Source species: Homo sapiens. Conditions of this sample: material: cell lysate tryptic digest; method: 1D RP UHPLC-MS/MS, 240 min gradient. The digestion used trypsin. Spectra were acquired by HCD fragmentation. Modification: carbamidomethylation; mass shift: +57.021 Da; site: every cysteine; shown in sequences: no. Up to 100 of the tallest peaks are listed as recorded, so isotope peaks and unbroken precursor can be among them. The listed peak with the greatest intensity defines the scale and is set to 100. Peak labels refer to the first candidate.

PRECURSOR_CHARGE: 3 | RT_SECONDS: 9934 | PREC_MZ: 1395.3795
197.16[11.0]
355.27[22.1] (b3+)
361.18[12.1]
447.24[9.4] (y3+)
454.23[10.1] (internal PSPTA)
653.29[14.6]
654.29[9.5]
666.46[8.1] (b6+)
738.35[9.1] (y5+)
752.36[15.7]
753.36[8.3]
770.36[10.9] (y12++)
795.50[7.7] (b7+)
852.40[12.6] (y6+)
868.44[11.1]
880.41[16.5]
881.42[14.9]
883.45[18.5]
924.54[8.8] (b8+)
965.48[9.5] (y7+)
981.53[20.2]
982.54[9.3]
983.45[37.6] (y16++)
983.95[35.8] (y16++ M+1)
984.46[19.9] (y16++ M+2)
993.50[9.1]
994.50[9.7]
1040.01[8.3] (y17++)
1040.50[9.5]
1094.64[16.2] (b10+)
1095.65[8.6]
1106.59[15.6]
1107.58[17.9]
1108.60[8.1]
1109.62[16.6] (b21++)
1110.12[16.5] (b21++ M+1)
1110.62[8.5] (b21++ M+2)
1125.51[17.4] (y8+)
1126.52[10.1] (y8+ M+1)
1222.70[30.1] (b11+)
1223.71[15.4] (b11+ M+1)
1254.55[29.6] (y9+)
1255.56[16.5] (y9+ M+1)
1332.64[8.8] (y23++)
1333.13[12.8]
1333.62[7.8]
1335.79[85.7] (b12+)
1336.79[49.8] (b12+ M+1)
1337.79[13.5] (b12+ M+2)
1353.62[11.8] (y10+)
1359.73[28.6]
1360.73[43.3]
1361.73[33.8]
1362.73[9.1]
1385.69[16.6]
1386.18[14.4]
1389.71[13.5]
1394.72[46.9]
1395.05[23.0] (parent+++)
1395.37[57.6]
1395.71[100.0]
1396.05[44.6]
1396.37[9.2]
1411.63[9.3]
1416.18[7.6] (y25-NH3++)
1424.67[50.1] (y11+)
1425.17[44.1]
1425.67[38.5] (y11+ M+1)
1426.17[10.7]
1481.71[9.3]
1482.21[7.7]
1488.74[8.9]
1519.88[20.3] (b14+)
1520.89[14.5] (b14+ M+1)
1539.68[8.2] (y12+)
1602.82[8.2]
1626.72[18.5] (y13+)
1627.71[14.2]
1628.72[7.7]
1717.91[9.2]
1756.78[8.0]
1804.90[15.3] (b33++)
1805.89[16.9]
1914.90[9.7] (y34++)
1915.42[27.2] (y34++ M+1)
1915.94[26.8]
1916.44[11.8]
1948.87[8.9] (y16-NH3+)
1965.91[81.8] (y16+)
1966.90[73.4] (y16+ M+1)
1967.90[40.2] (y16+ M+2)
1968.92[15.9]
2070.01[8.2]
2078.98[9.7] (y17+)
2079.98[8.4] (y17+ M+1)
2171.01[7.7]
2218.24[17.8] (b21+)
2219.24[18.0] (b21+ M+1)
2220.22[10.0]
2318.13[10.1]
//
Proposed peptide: KIIPTLEEGLQLPSPTATSQLPLESDAVECLNYQHYK at M+1
Conf.: very likely
Could also be: none
Formula: C186H296N46O61S | Theoretical neutral mass: 4182.1195 Da | Explained intensity: 53% | From protein: Heterogeneous nuclear ribonucleoprotein K (HNRNPK, P61978)